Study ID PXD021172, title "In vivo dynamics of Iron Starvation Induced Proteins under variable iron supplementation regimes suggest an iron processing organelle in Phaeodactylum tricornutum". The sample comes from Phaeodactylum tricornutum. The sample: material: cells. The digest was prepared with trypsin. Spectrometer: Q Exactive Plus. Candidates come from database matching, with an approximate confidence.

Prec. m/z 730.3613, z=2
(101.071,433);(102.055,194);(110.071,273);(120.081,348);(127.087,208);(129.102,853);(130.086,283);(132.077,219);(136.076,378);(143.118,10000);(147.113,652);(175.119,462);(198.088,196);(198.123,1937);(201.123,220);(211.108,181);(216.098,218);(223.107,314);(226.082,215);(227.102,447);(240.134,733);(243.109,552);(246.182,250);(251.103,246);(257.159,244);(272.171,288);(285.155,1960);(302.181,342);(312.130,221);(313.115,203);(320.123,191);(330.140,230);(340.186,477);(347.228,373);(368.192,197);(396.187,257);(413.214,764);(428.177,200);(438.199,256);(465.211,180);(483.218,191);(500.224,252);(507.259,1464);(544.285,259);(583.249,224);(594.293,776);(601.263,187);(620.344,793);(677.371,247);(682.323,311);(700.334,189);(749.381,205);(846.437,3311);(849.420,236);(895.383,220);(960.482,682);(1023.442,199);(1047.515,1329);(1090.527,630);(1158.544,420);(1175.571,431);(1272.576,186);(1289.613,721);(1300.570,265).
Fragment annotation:
y1 +K	147.11
y2 +V	246.18
y3 +T	347.23
y4 +C(+57.02)	507.26
y5 +I	620.34
y6 +E	749.38
y7 +P	846.44
y8 +N	960.48
y9 +S	1047.52
y10 +Q	1175.57
y11 +N	1289.61
b2 +(+57.02)-IN	285.16
b3 +Q	413.21
y1-H2O	129.10
y1-NH3	130.09
y10-NH3	1158.54
y11-NH3	1272.58
b3-NH3	396.19
b4-NH3	483.22
a1	143.12
a2	257.16
int QS-H2O	198.09
int TV	201.12
int QS	216.10
int PE	227.10
int NQ	243.11
int NQS-H2O	312.13
int NQS	330.14
int PEI	340.19
int SNPE	428.18
int PEIC(+57.02)T	601.26
int PEIC(+57.02)TV	700.33
Imm-Q	101.07
Imm-E	102.06
Best hit: (+57.02)-INQSNPEIC(+57.02)TVK
Probability correct: 0.80
Other possibilities: none found
Precursor neutral mass: 1458.708 Da